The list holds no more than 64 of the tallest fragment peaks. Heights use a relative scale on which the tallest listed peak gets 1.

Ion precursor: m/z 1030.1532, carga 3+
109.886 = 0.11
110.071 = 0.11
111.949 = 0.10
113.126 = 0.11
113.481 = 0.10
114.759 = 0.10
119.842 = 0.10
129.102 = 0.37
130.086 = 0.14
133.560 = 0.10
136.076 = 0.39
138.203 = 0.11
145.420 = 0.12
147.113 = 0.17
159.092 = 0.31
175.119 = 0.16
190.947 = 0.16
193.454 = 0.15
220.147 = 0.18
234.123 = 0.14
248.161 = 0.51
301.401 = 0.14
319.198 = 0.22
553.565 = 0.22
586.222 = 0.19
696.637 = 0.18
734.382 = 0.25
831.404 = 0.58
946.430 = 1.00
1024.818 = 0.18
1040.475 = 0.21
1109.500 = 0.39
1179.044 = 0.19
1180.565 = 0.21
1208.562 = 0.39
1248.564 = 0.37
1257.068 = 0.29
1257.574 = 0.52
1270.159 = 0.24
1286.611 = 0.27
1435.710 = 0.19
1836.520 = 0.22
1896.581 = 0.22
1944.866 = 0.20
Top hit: IRDVMTDDYVVKDHDYNQFSAWAATK (very likely, 90%)
Elemental formula: C137H202N36O44S
Precursor error: -0.6 ppm
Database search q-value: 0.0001
Source protein: RagB/SusD family nutrient uptake outer membrane protein (CUB97_06185, A0A2M8M9H4)
Location: 78-103
Species: Prevotella intermedia
Peaks accounted for: 147.113 is y1, 248.161 is y2, 319.198 is y3, 734.382 is y7, 1286.611 is y11, 831.404 is b7, 946.430 is b8, 1109.500 is b9, 1208.562 is b10, 1040.475 is b17^2, 1257.068 is b21^2, 129.102 is y1-H2O, 130.086 is y1-NH3, 1248.564 is b21-NH3^2, 1180.565 is a10, 110.071 is Imm-H, 136.076 is Imm-Y, 159.092 is Imm-W, 1257.574 is b21^2 M+1

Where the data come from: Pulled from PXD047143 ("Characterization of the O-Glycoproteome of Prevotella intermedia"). Taxonomy: Prevotella intermedia ATCC 25611 = DSM 20706. The sample: strain: ATCC 25611. The sample was digested using trypsin. The spectra were recorded on Orbitrap Fusion Lumos.